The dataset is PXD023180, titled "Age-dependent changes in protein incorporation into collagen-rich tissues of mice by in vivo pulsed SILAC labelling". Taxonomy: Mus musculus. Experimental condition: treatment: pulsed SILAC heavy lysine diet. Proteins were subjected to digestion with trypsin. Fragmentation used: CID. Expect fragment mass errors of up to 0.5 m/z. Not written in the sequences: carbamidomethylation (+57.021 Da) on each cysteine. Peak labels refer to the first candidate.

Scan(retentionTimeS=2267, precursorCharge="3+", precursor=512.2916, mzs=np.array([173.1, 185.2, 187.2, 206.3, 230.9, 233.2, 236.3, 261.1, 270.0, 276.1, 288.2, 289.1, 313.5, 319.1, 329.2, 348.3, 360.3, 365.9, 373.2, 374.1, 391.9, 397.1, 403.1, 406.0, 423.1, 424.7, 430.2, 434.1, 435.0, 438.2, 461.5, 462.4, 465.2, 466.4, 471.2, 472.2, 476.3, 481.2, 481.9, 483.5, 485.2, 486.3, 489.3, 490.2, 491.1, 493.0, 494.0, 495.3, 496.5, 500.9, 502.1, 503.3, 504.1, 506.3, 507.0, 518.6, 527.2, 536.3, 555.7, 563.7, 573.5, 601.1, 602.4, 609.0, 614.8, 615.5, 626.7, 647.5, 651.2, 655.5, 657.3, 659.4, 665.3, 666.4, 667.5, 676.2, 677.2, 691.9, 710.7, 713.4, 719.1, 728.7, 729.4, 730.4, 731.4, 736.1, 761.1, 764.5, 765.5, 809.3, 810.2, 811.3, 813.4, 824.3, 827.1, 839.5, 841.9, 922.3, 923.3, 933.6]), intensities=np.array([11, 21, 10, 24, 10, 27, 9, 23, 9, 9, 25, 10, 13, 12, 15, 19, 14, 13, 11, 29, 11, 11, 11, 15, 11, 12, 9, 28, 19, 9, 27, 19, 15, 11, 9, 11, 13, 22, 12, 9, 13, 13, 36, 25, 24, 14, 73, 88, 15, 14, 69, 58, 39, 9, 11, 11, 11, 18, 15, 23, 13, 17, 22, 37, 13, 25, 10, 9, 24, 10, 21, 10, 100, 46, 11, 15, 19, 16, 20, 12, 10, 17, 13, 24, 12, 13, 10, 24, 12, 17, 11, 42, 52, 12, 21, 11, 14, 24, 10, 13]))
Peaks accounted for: 489.3 = y(4), 602.4 = y(5) +L, 730.4 = y(7) +GA, 365.9 = y(7)^2, 609.0 = y(11)^2, 665.3 = y(12)^2 +L, 434.1 = b(4), 676.2 = b(6) +EL, 933.6 = b(9) +EGA, 691.9 = b(13)^2, 731.4 = y(7) 13C
Proposed peptide: AK[Label:13C(6)]LDELEGALHQAK[Label:13C(6)] 99%
Elemental formula: C54[13C]12H111N19O22
Calculated monoisotopic mass: 1533.8554 Da
Precursor error: -1.6 ppm
Share of listed intensity explained: 16%
Backbone bonds with an ion: 8 of 13
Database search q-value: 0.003
Source protein: Keratin, type II cytoskeletal 71 (Krt71, Q9R0H5)
Location: 393-406
Observed mass: 1533.853 Da